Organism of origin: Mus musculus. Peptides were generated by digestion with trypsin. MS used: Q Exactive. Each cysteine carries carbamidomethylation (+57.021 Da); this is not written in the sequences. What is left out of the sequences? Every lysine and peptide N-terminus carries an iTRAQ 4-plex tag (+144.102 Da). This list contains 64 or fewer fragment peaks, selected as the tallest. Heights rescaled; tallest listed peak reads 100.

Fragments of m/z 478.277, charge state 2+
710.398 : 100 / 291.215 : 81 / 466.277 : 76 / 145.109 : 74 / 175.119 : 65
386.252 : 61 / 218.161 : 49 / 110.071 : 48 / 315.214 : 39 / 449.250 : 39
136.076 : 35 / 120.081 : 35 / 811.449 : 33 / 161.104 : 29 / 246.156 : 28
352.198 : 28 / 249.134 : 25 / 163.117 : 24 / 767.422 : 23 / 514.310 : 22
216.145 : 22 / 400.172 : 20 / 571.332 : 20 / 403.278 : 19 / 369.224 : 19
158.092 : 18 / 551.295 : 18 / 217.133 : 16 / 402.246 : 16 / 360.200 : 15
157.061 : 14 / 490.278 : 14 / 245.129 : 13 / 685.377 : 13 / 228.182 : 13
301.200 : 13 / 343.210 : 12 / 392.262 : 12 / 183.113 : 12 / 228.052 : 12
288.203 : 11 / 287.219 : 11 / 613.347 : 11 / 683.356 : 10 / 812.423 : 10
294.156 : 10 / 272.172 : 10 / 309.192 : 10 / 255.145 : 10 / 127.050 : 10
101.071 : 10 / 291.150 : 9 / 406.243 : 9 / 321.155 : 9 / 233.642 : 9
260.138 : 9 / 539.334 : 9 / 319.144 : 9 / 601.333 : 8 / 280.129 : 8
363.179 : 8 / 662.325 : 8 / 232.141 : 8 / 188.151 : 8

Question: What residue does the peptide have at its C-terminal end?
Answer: Arginine, i.e. R.

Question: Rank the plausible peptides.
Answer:
#1 TPFPPPR, confident

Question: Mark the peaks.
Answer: 175.119 (y1); 272.172 (y2); 369.224 (y3); 466.277 (y4); 233.642 (y4++); 613.347 (y5); 710.398 (y6); 246.156 (b1); 343.210 (b2); 490.278 (b3); 158.092 (y1-NH3); 255.145 (y2-NH3); 352.198 (y3-NH3); 449.250 (y4-NH3); 218.161 (a1); 315.214 (a2); 120.081 (immonium F); 145.109 (cleaved tag)

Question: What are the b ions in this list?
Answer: b1, b2 and b3.

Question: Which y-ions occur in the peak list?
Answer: y1, y2, y3, y4, y5 and y6.

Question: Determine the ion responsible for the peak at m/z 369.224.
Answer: You are looking at y3 at m/z 369.224, which corresponds to the last 3 residues (PPR), charge 1+.

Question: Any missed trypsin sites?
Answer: No.